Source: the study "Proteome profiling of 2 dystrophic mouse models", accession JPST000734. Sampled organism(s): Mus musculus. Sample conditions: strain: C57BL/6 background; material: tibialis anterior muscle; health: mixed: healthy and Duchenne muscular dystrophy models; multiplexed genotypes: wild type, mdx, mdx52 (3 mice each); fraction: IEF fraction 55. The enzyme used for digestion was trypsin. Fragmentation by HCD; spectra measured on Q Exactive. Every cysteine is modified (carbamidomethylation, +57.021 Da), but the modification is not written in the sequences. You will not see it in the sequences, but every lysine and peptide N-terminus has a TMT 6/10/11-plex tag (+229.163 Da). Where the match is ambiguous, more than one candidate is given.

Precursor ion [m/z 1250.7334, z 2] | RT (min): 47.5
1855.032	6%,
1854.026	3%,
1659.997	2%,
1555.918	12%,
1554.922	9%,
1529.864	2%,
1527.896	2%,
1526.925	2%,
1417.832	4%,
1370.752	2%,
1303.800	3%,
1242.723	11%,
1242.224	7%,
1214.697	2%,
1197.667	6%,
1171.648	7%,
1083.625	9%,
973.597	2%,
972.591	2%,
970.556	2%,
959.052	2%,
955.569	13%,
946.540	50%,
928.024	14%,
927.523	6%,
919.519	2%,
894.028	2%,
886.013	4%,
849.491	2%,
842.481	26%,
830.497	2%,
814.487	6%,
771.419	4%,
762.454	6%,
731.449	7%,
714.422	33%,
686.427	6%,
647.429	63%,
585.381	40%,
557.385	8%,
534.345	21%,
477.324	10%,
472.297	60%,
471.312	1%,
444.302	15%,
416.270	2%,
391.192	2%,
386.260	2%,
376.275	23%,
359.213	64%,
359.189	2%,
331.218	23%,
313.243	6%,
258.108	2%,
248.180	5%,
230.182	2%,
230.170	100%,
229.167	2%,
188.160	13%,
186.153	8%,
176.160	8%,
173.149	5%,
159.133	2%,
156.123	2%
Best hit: ELIEQLQNKPSDLGTK (prob. 0.99)
Calculated monoisotopic mass: 2499.4517 Da; Mass error: +0.2 ppm; Share of listed intensity explained: 84%; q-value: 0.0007; Protein: Stress-induced-phosphoprotein 1 (Stip1, Q60864); Position in protein: 154-169; Precursor neutral mass: 2499.452 Da; Order taken from the database: none
Marked peaks:
1855.032	6% [?],
1854.026	3% [b(12)],
1659.997	2% [?],
1555.918	12% [b(9) M+1],
1554.922	9% [b(9)],
1529.864	2% [?],
1527.896	2% [y(10)-H2O],
1526.925	2% [a(9)],
1417.832	4% [y(9)],
1370.752	2% [?],
1303.800	3% [y(8)],
1242.723	11% [precursor-NH3^2+ M+1],
1242.224	7% [precursor-NH3^2+],
1214.697	2% [?],
1197.667	6% [b(8)],
1171.648	7% [?],
1083.625	9% [b(7)],
973.597	2% [?],
972.591	2% [?],
970.556	2% [?],
959.052	2% [?],
955.569	13% [b(6)],
946.540	50% [y(7)],
928.024	14% [?],
927.523	6% [b(12)^2+],
919.519	2% [?],
894.028	2% [y(12)^2+],
886.013	4% [?],
849.491	2% [y(6)],
842.481	26% [b(5)],
830.497	2% [?],
814.487	6% [a(5)],
771.419	4% [?],
762.454	6% [y(5)],
731.449	7% [?],
714.422	33% [b(4)],
686.427	6% [a(4)],
647.429	63% [y(4)],
585.381	40% [b(3)],
557.385	8% [a(3)],
534.345	21% [y(3)],
477.324	10% [y(2)],
472.297	60% [b(2)],
471.312	1% [?],
444.302	15% [a(2)],
416.270	2% [?],
391.192	2% [?],
386.260	2% [?],
376.275	23% [y(1)],
359.213	64% [b(1)],
359.189	2% [?],
331.218	23% [a(1)],
313.243	6% [?],
258.108	2% [int(EQ)],
248.180	5% [?],
230.182	2% [?],
230.170	100% [whole tag],
229.167	2% [?],
188.160	13% [?],
186.153	8% [?],
176.160	8% [?],
173.149	5% [?],
159.133	2% [?],
156.123	2% [?]